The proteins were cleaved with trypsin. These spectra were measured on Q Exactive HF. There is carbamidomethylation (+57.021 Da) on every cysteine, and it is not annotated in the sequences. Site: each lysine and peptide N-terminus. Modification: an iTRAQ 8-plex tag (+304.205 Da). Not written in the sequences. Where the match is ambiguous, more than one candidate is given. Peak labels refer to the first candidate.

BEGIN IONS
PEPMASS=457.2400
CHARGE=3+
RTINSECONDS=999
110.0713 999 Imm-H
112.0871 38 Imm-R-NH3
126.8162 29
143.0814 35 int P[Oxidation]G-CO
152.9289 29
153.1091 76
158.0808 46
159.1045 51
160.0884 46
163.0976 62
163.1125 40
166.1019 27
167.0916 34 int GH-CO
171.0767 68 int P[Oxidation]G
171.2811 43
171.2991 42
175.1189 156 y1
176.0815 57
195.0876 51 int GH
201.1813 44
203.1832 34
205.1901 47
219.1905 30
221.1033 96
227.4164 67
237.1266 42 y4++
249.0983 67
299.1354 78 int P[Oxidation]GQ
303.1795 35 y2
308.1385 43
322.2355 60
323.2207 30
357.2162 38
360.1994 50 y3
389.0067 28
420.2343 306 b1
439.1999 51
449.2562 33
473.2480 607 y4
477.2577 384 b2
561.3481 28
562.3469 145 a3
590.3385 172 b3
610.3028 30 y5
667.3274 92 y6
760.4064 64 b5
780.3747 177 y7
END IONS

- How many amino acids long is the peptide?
  Length: 10 residues.

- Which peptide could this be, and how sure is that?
  DGLP[Oxidation]GHP[Oxidation]GQR 0.90

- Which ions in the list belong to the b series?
  b1, b2, b3 and b5.

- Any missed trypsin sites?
  No missed cleavages.